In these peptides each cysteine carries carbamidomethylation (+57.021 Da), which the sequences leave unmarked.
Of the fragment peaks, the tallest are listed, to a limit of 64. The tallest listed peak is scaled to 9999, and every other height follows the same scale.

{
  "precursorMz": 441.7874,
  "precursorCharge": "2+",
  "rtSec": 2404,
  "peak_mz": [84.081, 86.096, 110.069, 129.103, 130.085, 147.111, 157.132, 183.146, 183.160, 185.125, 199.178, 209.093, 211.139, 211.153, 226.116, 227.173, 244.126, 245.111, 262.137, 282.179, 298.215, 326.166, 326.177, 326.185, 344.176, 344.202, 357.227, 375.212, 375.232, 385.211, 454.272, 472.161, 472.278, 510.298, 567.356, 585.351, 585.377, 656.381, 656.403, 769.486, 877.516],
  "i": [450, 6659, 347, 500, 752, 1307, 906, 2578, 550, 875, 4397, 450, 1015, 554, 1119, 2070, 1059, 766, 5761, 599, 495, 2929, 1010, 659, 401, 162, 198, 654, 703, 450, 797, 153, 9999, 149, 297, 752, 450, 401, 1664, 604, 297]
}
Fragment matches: {"y1+": 147.111, "y2+": 262.137, "y4+": 472.278, "y5+": 585.351, "y6+": 656.403, "y7+": 769.486, "b2+": 227.173, "b3+": 298.215, "y1-H2O+": 129.103, "y1-NH3+": 130.085, "y2-H2O+": 244.126, "y2-NH3+": 245.111, "y4-H2O+": 454.272, "y5-H2O+": 567.356, "a2+": 199.178, "internal ALP": 282.179, "immonium K-NH3": 84.081, "immonium L/I": 86.096}
Proposed peptides:
- LLALPIDK [0.65]
- LIALPIDK [0.30]
I/L variants: identical fragment masses.

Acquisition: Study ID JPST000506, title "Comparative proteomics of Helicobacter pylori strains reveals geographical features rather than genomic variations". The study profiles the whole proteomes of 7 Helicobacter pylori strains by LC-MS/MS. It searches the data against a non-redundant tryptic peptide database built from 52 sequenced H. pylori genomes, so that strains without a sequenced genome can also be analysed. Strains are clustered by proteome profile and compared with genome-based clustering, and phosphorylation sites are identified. Sample details: organism: Helicobacter pylori. Proteins were cut into peptides with trypsin.